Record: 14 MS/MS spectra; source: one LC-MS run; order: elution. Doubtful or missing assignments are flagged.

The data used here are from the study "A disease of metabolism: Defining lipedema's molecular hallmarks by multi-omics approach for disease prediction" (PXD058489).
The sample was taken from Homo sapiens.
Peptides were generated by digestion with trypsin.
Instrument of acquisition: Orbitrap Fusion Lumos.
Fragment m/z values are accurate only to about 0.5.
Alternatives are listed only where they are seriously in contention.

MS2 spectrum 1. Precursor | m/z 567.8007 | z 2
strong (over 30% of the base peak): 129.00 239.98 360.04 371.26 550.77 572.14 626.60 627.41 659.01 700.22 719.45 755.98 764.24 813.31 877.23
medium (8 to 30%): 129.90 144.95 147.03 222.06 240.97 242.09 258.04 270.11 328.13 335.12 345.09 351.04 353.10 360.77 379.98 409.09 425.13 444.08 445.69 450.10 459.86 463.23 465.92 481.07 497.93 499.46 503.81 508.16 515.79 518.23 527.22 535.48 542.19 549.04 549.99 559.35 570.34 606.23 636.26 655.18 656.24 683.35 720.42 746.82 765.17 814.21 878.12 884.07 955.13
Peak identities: 409.09 y3 +M(ox)SR; 508.16 y4 +V; 636.26 y5 +Q; 764.24 y6 +Q; 877.23 y7 +L; 258.04 b2 +EK; 371.26 b3 +L; 239.98 b2-H2O; 353.10 b3-H2O; 765.17 y6 13C; 878.12 y7 13C
Match: EKLQQVM(ox)SR
Probability correct: 99%
Alternative assignments: none found
Modified residues: oxidation on M7 | Calculated monoisotopic mass: 1133.5863 Da | Protein match: Spectrin beta chain, erythrocytic (SPTB, P11277) | Protein positions: 1982-1990

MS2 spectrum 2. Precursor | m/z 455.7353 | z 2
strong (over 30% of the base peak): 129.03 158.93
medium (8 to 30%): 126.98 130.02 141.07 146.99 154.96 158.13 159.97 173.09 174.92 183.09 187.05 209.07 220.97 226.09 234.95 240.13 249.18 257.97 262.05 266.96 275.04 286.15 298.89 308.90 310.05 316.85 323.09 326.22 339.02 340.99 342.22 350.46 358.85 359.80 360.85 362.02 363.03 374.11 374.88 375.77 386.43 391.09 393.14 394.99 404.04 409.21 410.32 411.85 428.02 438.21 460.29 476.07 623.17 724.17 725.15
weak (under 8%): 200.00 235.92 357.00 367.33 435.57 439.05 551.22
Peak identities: 146.99 y1 +K; 275.04 y2 +Q; 362.02 y3 +S; 476.07 y4 +N; 623.17 y5 +F; 724.17 y6 +T; 187.05 b2 +SV; 129.03 y1-H2O; 257.97 y2-NH3; 158.93 a2; 725.15 y6 13C
Match: SVTFNSQK
Probability correct: 99%
Alternative assignments: none found
Modified residues: none | Calculated monoisotopic mass: 909.4556 Da | Protein match: Sialoadhesin (SIGLEC1, Q9BZZ2) | Protein positions: 183-190

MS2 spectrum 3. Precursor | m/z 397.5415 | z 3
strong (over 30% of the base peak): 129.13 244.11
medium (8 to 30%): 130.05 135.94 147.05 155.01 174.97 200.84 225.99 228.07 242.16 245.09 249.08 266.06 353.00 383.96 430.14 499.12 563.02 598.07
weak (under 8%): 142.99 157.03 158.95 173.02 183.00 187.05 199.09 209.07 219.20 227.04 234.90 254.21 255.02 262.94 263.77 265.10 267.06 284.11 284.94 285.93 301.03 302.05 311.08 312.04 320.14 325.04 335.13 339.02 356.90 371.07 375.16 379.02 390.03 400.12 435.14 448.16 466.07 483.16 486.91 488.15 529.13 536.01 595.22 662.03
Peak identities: 147.05 y1 +K; 244.11 y2 +P; 430.14 y4 +SV; 228.07 b2 +VK; 400.12 b4 +GD; 200.84 b4++; 129.13 y1-H2O; 225.99 y2-H2O
Match: VKGDM(ox)DVSVPK
Probability correct: 80%
Alternative assignments: QDLEAM(ox)RRR 15%

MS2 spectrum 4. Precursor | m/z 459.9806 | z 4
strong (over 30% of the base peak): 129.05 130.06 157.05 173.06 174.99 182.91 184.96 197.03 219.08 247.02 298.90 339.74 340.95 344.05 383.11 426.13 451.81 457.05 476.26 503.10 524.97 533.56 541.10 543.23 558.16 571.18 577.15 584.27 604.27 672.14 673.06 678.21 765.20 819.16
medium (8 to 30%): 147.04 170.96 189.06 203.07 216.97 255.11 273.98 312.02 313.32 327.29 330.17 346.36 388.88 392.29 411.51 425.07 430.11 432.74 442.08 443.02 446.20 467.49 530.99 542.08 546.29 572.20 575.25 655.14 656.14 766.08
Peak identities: 174.99 y1 +R; 312.02 y2 +H; 426.13 y3 +N; 541.10 y4 +D; 678.21 y5 +H; 765.20 y6 +S; 476.26 y8++ +GE; 533.56 y9++ +D; 584.27 y10++ +T; 575.25 y10-H2O++; 542.08 y4 13C; 766.08 y6 13C
Match: KVMVIVTDGESHDNHR
Probability correct: 99%
Alternative assignments: none found
Modified residues: none | Calculated monoisotopic mass: 1835.8948 Da | Protein match: Integrin alpha-1 (ITGA1, P56199) | Protein positions: 274-289

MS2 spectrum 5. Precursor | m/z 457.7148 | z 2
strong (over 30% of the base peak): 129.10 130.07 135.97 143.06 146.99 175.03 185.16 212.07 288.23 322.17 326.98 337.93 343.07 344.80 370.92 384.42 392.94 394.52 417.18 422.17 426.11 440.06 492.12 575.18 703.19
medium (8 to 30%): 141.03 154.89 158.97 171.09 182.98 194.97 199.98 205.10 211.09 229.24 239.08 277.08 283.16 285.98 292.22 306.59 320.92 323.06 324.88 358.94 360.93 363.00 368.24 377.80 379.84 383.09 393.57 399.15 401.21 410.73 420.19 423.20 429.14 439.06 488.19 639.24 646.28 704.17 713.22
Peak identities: 175.03 y1 +R; 322.17 y2 +F; 392.94 y3 +A; 492.12 y4 +V; 639.24 y5 +M(ox); 384.42 y7++ +GA; 205.10 b2 +M(ox)G
Match: M(ox)GAM(ox)VAFR
Probability correct: 90%
Alternative assignments: none found
Modified residues: oxidation on M1 and oxidation on M4 | Calculated monoisotopic mass: 913.4150 Da | Protein match: Acetyl-CoA carboxylase 2 (ACACB, O00763) | Protein positions: 1366-1373

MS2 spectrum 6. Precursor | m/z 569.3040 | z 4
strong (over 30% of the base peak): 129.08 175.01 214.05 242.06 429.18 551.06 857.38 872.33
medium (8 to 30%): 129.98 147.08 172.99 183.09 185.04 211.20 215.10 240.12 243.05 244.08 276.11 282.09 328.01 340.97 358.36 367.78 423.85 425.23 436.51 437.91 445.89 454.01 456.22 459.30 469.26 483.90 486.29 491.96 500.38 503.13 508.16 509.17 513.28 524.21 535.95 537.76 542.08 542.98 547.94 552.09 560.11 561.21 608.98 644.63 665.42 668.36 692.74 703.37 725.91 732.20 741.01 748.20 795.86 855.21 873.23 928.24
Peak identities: 147.08 y1 +K; 872.33 y8; 608.98 y11++ +SEK; 665.42 y12++ +I; 500.38 b4; 129.08 y1-H2O; 873.23 y8 13C
Match: IEKEGM(ox)QLISEKPETEAVVK
Probability correct: 90%
Alternative assignments: none found
Modified residues: oxidation on M6 | Calculated monoisotopic mass: 2273.1825 Da | Protein match: Spectrin beta chain, non-erythrocytic 1 (SPTBN1, Q01082) | Protein positions: 1333-1352

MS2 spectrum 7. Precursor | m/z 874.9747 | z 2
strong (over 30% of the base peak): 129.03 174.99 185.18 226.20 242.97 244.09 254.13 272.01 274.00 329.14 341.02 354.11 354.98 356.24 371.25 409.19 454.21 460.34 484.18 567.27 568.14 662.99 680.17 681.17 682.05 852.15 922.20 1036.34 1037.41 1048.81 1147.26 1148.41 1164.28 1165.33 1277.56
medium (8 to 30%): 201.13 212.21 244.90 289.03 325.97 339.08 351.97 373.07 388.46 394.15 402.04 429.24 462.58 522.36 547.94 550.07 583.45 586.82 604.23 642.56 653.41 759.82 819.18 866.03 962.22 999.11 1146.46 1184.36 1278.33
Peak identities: 174.99 y1 +R; 272.01 y2 +P; 373.07 y3 +T; 567.27 y5 +GH; 680.17 y6 +L; 922.20 y8 +EI; 1036.34 y9 +N; 1164.28 y10 +Q; 1277.56 y11 +L; 242.97 b2 +KN; 371.25 b3 +Q; 550.07 y5-NH3; 1146.46 y10-H2O; 354.11 b3-NH3; 866.03 precursor-H2O++; 568.14 y5 13C; 1165.33 y10 13C
Match: KNQTLQNEILGHTPR
Probability correct: 99%
Alternative assignments: none found
Modified residues: none | Calculated monoisotopic mass: 1747.9329 Da | Protein match: Spectrin beta chain, erythrocytic (SPTB, P11277) | Protein positions: 1519-1533

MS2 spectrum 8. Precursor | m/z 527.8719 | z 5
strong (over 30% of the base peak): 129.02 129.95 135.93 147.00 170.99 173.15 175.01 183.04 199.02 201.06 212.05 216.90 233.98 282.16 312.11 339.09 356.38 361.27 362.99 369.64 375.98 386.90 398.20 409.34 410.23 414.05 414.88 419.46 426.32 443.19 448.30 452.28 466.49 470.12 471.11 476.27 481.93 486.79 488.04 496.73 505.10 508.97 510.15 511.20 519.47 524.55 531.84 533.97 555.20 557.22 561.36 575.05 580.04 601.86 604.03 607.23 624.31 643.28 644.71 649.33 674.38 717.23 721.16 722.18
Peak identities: 147.00 y1 +K; 362.99 y3 +ES; 510.15 y4 +F; 624.31 y5 +N; 721.16 y6 +P; 644.71 y11++; 375.98 b3 +M(ox)NN; 674.38 b11++; 233.98 y2 or a2
Match: M(ox)NNKPLFLHHVIM(ox)HGIPNFESK
Probability correct: 90%
Alternative assignments: none found
Modified residues: oxidation on M1 and oxidation on M13 | Calculated monoisotopic mass: 2634.3199 Da | Protein match: Tensin-1 (TNS1, Q9HBL0) | Protein positions: 304-325

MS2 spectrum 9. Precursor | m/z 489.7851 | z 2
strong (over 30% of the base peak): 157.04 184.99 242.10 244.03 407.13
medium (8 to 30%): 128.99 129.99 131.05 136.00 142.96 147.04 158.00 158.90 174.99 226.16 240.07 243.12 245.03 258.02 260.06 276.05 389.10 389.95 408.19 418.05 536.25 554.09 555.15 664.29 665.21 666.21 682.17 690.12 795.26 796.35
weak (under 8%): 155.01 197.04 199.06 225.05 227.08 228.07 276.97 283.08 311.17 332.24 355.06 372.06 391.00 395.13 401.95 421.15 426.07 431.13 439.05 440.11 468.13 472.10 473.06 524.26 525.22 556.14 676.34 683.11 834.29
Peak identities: 147.04 y1 +K; 157.04 b2 +VG; 407.13 b4 +SY; 389.10 b4-H2O; 128.99 a2 or y1-H2O; 226.16 b3-H2O or y2-H2O; 244.03 b3 or y2; 136.00 imm(Y); 408.19 b4 13C
Match: VGSYLKSPK
Probability correct: 95%
Alternative assignments: none found
Modified residues: none | Calculated monoisotopic mass: 977.5546 Da | Protein match: Ubiquitin carboxyl-terminal hydrolase MINDY-3 (MINDY3, Q9H8M7) | Protein positions: 268-276

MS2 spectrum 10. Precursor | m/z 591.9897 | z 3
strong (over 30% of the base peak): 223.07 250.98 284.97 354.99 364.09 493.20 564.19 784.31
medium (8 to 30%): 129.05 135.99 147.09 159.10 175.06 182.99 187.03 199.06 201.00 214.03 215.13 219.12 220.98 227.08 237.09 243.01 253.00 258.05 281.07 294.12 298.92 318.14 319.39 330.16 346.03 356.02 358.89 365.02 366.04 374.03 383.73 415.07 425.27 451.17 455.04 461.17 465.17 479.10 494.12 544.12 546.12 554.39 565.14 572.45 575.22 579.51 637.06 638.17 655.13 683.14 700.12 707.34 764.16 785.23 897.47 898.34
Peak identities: 147.09 y1 +K; 294.12 y2 +M(ox); 494.12 y4 +EA; 565.14 y5 +A; 764.16 y7 +QA; 784.31 b8; 897.47 b9 +L; 383.73 b8-H2O++; 129.05 a1 or y1-H2O; 785.23 b8 13C; 898.34 b9 13C
Match: RVAGAVTELIQAAEAM(ox)K
Probability correct: 99%
Alternative assignments: none found
Modified residues: oxidation on M16 | Calculated monoisotopic mass: 1772.9455 Da | Protein match: Talin-2 (TLN2, Q9Y4G6) | Protein positions: 2276-2292

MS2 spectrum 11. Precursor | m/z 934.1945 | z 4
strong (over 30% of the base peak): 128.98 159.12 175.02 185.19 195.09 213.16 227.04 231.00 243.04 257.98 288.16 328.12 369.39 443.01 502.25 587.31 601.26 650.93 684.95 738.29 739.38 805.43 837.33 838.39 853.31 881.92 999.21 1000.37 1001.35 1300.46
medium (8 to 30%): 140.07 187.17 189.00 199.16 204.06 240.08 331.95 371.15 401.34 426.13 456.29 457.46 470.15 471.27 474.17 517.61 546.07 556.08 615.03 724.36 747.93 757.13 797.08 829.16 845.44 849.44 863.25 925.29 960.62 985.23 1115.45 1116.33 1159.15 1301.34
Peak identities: 175.02 y1 +R; 288.16 y2 +L; 401.34 y3 +L; 502.25 y4 +T; 601.26 y5 +V; 738.29 y6 +H; 853.31 y7 +D; 1000.37 y8 +F; 1115.45 y9 +D; 1300.46 y11 +GQ; 650.93 y11++; 724.36 y12++ +M(ox); 837.33 y14++ +PE; 231.00 b2 +ET; 443.01 b4-H2O; 556.08 b5-H2O; 159.12 imm(W); 739.38 y6 13C; 1001.35 y8 13C; 1301.34 y11 13C
Match: ETDDLEQWISEKELVASSPEM(ox)GQDFDHVTLLR
Probability correct: 90%
Alternative assignments: none found
Modified residues: oxidation on M21 | Calculated monoisotopic mass: 3732.7465 Da | Protein match: Spectrin beta chain, erythrocytic (SPTB, P11277) | Protein positions: 1698-1729

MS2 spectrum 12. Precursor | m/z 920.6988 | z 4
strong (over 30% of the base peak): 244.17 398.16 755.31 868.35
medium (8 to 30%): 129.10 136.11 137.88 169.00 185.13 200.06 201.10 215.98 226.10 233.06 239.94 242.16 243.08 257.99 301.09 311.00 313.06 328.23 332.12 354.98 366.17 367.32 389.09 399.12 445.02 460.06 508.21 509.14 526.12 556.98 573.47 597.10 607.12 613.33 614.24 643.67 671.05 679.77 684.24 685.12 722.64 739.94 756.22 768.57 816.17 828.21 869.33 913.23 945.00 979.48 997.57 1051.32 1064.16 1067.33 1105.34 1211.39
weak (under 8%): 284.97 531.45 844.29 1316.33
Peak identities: 244.17 y2 +PK; 301.09 y3 +G; 398.16 y4 +P; 526.12 y5 +Q; 613.33 y6 +S; 684.24 y7 +A; 755.31 y8 +A; 868.35 y9 +L; 1067.33 y11 +AQ; 185.13 b2 +LA; 332.12 b3 +M(ox); 445.02 b4 +L; 816.17 b7 +QNE; 226.10 y2-H2O; 508.21 y5-H2O; 509.14 y5-NH3; 979.48 y10-NH3; 399.12 y4 13C; 614.24 y6 13C; 756.22 y8 13C; 869.33 y9 13C
Match: LAM(ox)LQNELEGLGDIFHPM(ox)NAEEQAQLAASQPGPK
Probability correct: 90%
Alternative assignments: none found
Modified residues: oxidation on M3 and oxidation on M18 | Calculated monoisotopic mass: 3678.7658 Da | Protein match: Perilipin-4 (PLIN4, Q96Q06) | Protein positions: 1149-1182

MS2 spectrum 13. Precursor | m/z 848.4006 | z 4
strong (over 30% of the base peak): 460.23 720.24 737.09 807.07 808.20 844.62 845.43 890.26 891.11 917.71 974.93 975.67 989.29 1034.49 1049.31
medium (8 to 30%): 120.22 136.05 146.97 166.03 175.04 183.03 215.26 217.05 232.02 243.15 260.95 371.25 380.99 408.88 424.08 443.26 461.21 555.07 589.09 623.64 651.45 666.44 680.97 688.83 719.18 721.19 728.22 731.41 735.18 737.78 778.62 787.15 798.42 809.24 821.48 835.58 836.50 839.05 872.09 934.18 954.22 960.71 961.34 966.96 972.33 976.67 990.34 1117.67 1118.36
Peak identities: 175.04 y1 +R; 232.02 y2 +G; 460.23 y4 +NN; 589.09 y5 +E; 720.24 y6 +M; 807.07 y7 +S; 954.22 y8 +M(ox); 961.34 b8; 787.15 b14++; 844.62 b15++ +D; 917.71 b16++ +F; 974.93 b17++ +N; 835.58 b15-H2O++; 120.22 imm(F); 136.05 imm(Y); 721.19 y6 13C; 808.20 y7 13C
Match: GRFPLYNLGFGHNVDFNFLEVM(ox)SMENNGR
Probability correct: 90%
Alternative assignments: none found
Modified residues: oxidation on M22 | Calculated monoisotopic mass: 3389.5710 Da | Protein match: Inter-alpha-trypsin inhibitor heavy chain H1 (ITIH1, P19827) | Protein positions: 426-454

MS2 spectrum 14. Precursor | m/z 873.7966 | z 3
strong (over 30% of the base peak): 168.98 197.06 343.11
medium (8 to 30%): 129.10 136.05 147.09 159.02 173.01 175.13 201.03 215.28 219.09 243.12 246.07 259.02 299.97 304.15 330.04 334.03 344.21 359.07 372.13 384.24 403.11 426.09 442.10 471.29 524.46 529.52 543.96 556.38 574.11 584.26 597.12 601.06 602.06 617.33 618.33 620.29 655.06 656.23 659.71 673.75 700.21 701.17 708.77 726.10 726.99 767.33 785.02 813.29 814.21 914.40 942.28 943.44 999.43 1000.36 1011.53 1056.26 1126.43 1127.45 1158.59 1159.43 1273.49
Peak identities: 147.09 y1 +K; 246.07 y2 +V; 343.11 y3 +P; 442.10 y4 +V; 1126.43 y11; 1273.49 y12 +F; 359.07 b3 +SRD; 601.06 b5 +IE; 700.21 b6 +V; 942.28 b8 +LE; 999.43 b9 +G; 617.33 b11++ +M(ox)S; 673.75 b12++ +L; 813.29 y8 or b7; 701.17 b6 13C; 943.44 b8 13C; 1000.36 b9 13C; 1127.45 y11 13C
Match: SRDIEVLEGM(ox)SLFAELSGNLVPVK
Probability correct: 99%
Alternative assignments: none found
Modified residues: oxidation on M10 | Calculated monoisotopic mass: 2618.3626 Da | Protein match: Ankyrin-1 (ANK1, P16157) | Protein positions: 1282-1305